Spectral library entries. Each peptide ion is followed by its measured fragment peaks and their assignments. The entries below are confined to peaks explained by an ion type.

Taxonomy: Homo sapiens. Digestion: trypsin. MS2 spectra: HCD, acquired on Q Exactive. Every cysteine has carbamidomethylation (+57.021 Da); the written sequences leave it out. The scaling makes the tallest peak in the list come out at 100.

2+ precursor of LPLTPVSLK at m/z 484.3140
129.102,100[y(1)-H2O] 130.087,83[y(1)-NH3]
147.113,90[y(1)] 183.150,98[a(2)]
211.145,60[b(2)] 215.140,13[y(4)-NH3^2]
260.197,20[y(2)] 312.192,13[internal-PLT]
407.267,8[b(4)-H2O] 543.354,31[y(5)]
644.400,37[y(6)] 757.484,28[y(7)]
Reliability: confident

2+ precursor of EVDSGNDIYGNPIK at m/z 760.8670
129.103,22[y(1)-H2O] 130.087,19[y(1)-NH3]
136.075,10[imm(Y)] 147.113,34[y(1)]
175.072,16[internal-DS-CO] 183.149,14[internal-PI-CO]
185.055,10[internal-DS-H2O] 201.124,100[a(2)]
203.066,8[internal-DS] 211.108,28[b(2)-H2O]
211.144,7[internal-PI] 229.118,12[b(2)]
259.104,5[internal-SGN] 326.136,15[b(3)-H2O]
357.251,26[y(3)] 374.134,5[internal-DSGN]
471.293,4[y(4)] 528.315,16[y(5)]
691.374,16[y(6)] 804.456,5[y(7)]
919.494,5[y(8)] 1177.583,5[y(11)]
1292.602,8[y(12)]
Reliability: confident